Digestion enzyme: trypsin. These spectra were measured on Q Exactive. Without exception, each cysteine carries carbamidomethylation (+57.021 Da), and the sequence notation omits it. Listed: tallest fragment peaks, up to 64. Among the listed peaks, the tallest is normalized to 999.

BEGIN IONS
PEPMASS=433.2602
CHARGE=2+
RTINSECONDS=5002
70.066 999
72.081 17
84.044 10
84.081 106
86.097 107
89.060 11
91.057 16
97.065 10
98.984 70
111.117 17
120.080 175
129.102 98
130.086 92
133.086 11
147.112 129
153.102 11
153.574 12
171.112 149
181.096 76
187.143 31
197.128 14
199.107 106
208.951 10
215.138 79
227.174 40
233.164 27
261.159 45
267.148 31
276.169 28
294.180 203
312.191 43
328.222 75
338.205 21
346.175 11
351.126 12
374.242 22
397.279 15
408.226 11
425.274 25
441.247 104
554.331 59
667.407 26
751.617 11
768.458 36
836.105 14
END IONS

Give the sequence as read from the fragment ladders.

The precursor has m/z 433.2602 and charge 2+, which gives a neutral mass of 864.506 Da.

y ladder from the C-terminus, baseline water + proton = 19.018:
y1 147.112: +128.094 = K
y2 294.180: +147.068 = F
y3 441.247: +147.067 = F
y4 554.331: +113.084 = L/I
y5 667.407: +113.076 = L/I
y6 768.458: +101.051 = T
Taking the last y ion from MH+ leaves 97.06 = P

The b ions, taken from the N-terminus, build up from a proton (1.007):
b2 199.107: +198.100 = a gap that may be P + T (this step gives no order)
b3 312.191: +113.084 = L/I
b4 425.274: +113.083 = L/I
Step from the final b ion to the whole peptide (MH+ - H2O): 422.23 = a stretch that the mass alone does not identify

Matched peptide: PTILFFK. Calculated mass: 864.511 Da. Note that the steps do not separate L from I.

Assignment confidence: 99%
Peak identities:
147.11  y1 +K
294.18  y2 +F
441.25  y3 +F
554.33  y4 +L
667.41  y5 +I
768.46  y6 +T
199.11  b2 +PT
312.19  b3 +I
425.27  b4 +L
129.10  y1-H2O
130.09  y1-NH3
276.17  y2-H2O
181.10  b2-H2O
171.11  a2
397.28  a4
187.14  int TI-CO
197.13  int TI-H2O
215.14  int TI
227.17  int IL
233.16  int LF-CO
261.16  int LF
328.22  int TIL
374.24  int ILF
408.23  int LFF
70.07  Imm-P
84.08  Imm-K-NH3
86.10  Imm-L/I
120.08  Imm-F